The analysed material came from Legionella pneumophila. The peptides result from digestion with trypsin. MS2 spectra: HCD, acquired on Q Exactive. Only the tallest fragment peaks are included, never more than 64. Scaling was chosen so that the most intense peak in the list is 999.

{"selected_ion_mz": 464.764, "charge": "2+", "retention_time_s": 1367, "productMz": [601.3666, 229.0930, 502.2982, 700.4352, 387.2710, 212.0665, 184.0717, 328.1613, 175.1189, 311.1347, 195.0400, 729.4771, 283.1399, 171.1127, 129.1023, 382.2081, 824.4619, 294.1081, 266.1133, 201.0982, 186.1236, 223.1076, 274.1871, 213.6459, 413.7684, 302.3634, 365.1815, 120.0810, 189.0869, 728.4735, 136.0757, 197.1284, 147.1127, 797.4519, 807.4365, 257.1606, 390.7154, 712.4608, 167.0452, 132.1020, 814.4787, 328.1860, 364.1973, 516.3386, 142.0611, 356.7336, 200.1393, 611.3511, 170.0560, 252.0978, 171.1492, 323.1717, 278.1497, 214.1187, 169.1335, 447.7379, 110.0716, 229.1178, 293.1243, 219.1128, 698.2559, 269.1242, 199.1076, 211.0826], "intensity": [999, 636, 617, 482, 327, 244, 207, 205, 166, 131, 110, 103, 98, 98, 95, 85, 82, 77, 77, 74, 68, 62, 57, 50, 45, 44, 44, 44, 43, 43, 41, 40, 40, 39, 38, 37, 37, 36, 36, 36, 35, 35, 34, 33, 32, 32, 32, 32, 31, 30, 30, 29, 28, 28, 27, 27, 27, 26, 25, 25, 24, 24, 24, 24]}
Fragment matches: 175.12 y1 +R; 274.19 y2 +V; 387.27 y3 +L; 502.30 y4 +D; 601.37 y5 +V; 700.44 y6 +V; 814.48 y7 +N; 229.09 b2 +NN; 328.16 b3 +V; 257.16 y2-NH3; 797.45 y7-NH3; 211.08 b2-H2O; 212.07 b2-NH3; 311.13 b3-NH3; 201.10 a2; 186.12 internal-NV-CO; 214.12 internal-NV; 229.12 internal-DL; 328.19 internal-VDL
Likeliest peptide: NNVVDLVR
Confidence in the match: secure, 99%
Other candidates: n/a
PTMs: none
Elemental formula: C39H69N13O13
Intensity explained: 65%
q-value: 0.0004
Protein: Phosphate acyltransferase (plsX, Q5ZVP8)
Taxon: Legionella pneumophila
Residues whose order the peaks leave open: none